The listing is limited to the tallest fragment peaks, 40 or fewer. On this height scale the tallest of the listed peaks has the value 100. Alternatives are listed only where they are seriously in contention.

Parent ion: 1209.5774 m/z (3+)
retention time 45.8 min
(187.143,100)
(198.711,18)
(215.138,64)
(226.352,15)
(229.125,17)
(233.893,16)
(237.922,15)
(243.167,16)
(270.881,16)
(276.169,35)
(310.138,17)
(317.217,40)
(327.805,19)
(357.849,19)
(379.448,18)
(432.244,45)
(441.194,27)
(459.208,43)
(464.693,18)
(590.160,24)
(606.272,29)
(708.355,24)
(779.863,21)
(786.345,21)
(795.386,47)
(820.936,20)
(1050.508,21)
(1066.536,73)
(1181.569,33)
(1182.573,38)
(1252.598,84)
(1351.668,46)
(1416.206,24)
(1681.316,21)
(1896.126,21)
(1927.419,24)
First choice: TLEDFKPEM(+15.99)VAGHSLGEFSALVAN(+0.98)GTLSFEDGLK (high, 85%); else anything else (very low, 15%)
PTMs: oxidation on M9 and deamidation on N24
Monoisotopic mass: 3625.7498 Da
Precursor error: -10.9 ppm
Bond coverage: 12 of 33
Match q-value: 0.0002
Organism: Flavobacterium johnsoniae
Residues whose order the peaks leave open: T1-L2, E3-D4, K6-S14, L15-L21, G25-L27, F29-E30, G32-K34
Matched peaks: 187.143 a2, 215.138 b2, 243.167 y2-NH3, 276.169 internal FK, 317.217 y3, 432.244 y4, 441.194 b4-H2O, 459.208 b4, 606.272 b5, 708.355 y6, 779.863 b14++, 795.386 y7, 1066.536 y10, 1181.569 y11, 1182.573 y11 M+1, 1252.598 y12, 1351.668 y13

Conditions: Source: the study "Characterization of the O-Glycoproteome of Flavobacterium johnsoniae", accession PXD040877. Sampled organism(s): Flavobacterium johnsoniae UW101. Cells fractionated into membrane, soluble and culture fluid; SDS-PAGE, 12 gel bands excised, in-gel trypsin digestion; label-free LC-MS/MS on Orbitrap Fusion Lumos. The sample: strain: UW101; material: soluble fraction; extract: SDS-PAGE gel bands, trypsin digest. enzyme=trypsin. What were the spectra measured on? Orbitrap Fusion Lumos.